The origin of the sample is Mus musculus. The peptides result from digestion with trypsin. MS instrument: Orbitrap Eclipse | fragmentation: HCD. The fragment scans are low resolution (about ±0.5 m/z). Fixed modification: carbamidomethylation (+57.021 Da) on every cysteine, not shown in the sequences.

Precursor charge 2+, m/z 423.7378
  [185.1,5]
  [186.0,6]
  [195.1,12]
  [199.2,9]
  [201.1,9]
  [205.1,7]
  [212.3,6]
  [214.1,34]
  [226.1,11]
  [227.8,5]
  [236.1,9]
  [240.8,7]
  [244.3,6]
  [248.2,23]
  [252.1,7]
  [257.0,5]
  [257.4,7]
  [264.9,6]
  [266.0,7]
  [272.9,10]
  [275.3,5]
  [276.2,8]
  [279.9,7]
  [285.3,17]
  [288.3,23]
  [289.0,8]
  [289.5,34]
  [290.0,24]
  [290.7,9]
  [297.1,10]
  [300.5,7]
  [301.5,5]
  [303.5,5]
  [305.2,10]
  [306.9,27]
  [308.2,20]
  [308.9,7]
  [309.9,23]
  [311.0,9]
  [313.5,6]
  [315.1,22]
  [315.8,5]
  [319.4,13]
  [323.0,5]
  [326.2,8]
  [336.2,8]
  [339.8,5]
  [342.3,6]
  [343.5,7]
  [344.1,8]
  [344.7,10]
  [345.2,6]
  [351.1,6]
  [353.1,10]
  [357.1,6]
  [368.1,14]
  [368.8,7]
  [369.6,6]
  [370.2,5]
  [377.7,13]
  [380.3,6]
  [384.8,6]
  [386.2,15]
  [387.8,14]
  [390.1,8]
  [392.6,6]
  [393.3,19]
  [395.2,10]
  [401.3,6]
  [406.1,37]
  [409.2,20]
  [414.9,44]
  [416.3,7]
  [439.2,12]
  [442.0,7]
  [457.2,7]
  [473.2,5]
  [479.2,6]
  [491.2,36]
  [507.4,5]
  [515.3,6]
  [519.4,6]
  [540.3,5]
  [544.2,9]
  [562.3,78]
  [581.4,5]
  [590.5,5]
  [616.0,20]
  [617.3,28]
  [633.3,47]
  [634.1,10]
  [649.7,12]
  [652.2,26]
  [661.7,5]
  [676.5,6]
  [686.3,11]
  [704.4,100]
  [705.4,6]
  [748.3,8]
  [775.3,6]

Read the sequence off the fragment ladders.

For the precursor at m/z 423.7378 in charge state 2+, the neutral mass is 845.461 Da.

y ladder as read from the C-terminus, with water plus a proton (19.018) as the base:
y2 248.2: +229.2 = a mass that would fit D + N, or K/Q + T
y3 319.4: +71.2 = A
y4 390.1: +70.7 = A
y5 491.2: +101.1 = T
y6 562.3: +71.1 = A
y7 633.3: +71.0 = A
y8 704.4: +71.1 = A
How far from the last y ion to MH+? 142.1 = a gap consistent with A + A

Series: b; read from: N-terminus; start: a proton (1.007):
b? 214.1: +213.1 = a mass that would fit G + R, or N + V
b? 285.3: +71.2 = A
b? 457.2: +171.9 = a mass that would fit A + T, or D + G

What the steps support is {142.1}AAATAA{229.2}; they leave the rest open.

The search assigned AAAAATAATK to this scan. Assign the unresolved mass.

142.1 = AA (calculated 142.074)
229.2 = TK (calculated 229.143)
Its calculated mass is 845.461 Da, and the precursor gives 845.461.

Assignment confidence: near certain
Fragment annotation: {"214.1": "b3+", "248.2": "y2+", "285.3": "b4+", "319.4": "y3+", "390.1": "y4+", "414.9": "precursor-H2O++", "439.2": "b6-H2O+", "457.2": "b6+", "491.2": "y5+", "562.3": "y6+", "581.4": "b8-H2O+", "633.3": "y7+", "704.4": "y8+", "705.4": "y8+ isotope"}